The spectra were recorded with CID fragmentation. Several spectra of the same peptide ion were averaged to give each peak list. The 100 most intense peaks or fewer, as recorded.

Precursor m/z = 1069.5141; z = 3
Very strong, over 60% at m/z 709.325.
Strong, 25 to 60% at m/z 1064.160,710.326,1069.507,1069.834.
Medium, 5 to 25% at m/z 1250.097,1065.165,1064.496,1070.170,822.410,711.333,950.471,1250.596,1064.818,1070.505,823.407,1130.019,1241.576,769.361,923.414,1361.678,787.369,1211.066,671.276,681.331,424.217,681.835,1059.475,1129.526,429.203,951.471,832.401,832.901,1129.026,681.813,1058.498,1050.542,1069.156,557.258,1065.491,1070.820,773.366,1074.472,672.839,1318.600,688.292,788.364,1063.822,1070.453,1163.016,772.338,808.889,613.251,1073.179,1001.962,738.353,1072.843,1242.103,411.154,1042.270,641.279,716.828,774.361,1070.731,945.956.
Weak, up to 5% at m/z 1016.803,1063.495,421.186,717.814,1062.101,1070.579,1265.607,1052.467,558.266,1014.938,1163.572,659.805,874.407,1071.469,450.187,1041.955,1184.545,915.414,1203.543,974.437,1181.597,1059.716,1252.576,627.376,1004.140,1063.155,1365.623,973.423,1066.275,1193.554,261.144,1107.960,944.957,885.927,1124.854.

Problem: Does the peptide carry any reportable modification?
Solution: Yep: deamidation on N8.

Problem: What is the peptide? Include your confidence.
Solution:
- TVNNQMVN(deam)ATLMNIADNPTNVQLPGMYNK: 0.99

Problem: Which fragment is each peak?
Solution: 261.14 -> y2; 424.22 -> y3; 429.20 -> b4; 557.26 -> b5; 558.27 -> b5 iso1; 671.28 -> b6-NH3; 672.84 -> y12-NH3^2; 681.33 -> y12^2; 681.84 -> y12^2 iso1; 688.29 -> b6; 709.33 -> y6; 710.33 -> y6 iso1; 711.33 -> y6 iso2; 738.35 -> y13^2; 769.36 -> b7-H2O; 787.37 -> b7; 788.36 -> b7 iso1; 822.41 -> y7; 823.41 -> y7 iso1; 944.96 -> y17^2; 950.47 -> y8; 951.47 -> y8 iso1; 973.42 -> b9; 974.44 -> b9 iso1; 1001.96 -> y18-NH3^2; 1058.50 -> y19-NH3^2; 1069.51 -> precursor^3; 1069.83 -> precursor^3 iso1; 1070.17 -> precursor^3 iso2; 1070.51 -> precursor^3 iso3; 1074.47 -> b10; 1163.57 -> y10; 1318.60 -> b12; 1361.68 -> y12

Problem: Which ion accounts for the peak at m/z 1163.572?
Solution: Peak at m/z 1163.572, assigned y10: the last 10 residues (NVQLPGMYNK), charge 1+.

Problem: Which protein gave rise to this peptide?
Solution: Ribulose bisphosphate carboxylase/oxygenase activase, chloroplastic (RCA1, Q9ZT00), residues 240 to 268.

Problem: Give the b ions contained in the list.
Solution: b4, b5, b6, b7, b9, b10 and b12.